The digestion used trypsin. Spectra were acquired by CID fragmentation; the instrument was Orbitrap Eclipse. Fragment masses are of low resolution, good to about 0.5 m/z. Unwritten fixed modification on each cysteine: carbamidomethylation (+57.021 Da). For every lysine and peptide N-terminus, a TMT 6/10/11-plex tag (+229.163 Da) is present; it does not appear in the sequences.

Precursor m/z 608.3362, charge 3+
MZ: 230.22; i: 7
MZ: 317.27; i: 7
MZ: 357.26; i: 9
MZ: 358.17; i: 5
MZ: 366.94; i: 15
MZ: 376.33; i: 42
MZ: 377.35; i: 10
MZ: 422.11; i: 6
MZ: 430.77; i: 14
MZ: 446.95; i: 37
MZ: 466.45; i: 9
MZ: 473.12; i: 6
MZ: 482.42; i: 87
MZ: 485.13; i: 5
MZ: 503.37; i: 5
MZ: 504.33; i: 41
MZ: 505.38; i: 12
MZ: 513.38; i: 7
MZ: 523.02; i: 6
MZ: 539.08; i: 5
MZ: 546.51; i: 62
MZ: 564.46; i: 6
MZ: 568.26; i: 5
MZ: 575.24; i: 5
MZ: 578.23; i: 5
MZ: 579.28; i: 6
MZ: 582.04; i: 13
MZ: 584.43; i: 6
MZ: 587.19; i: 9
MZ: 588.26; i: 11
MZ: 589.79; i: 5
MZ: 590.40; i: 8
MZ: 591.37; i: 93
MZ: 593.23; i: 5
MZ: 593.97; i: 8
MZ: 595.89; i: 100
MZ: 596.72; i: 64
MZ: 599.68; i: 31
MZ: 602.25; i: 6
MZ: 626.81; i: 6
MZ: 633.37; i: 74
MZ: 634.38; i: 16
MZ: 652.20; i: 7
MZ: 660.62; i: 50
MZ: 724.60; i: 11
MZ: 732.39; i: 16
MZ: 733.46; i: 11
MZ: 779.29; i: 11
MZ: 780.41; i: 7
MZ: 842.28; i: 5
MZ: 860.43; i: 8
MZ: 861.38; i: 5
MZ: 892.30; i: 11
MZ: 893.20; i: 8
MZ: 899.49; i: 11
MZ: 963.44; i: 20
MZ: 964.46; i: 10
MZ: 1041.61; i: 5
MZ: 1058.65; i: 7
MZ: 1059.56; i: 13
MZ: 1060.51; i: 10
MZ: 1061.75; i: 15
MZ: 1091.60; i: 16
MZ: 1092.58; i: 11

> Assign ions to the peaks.
m/z 595.89: b8++
m/z 482.42: b6++
m/z 633.37: y3
m/z 546.51: b7++
m/z 660.62: b9++
m/z 376.33: y1
m/z 504.33: y2
m/z 446.95: b5++
m/z 963.44: b6
m/z 634.38: y3 M+1
m/z 732.39: y4
m/z 1091.60: b7
m/z 366.94: y4++
m/z 430.77: y5++
m/z 505.38: y2 M+1
m/z 724.60: b10++ or y10-NH3++
m/z 892.30: b5
m/z 779.29: b4
m/z 1092.58: b7 M+1
m/z 964.46: b6 M+1
m/z 377.35: y1 M+1
m/z 466.45: y6++
m/z 860.43: y5
m/z 893.20: b5 M+1
m/z 523.02: y7++
m/z 861.38: y5 M+1

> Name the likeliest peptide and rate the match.
1) EEYQLAQVEQK (99%)

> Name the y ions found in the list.
y1, y2, y3, y4, y5, y6 and y7.

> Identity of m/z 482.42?
The peak at m/z 482.42 belongs to b6++, i.e. the first 6 residues (EEYQLA), charge 2+.

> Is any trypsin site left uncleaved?
It has none.

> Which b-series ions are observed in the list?
b4, b5, b6, b7, b8 and b9.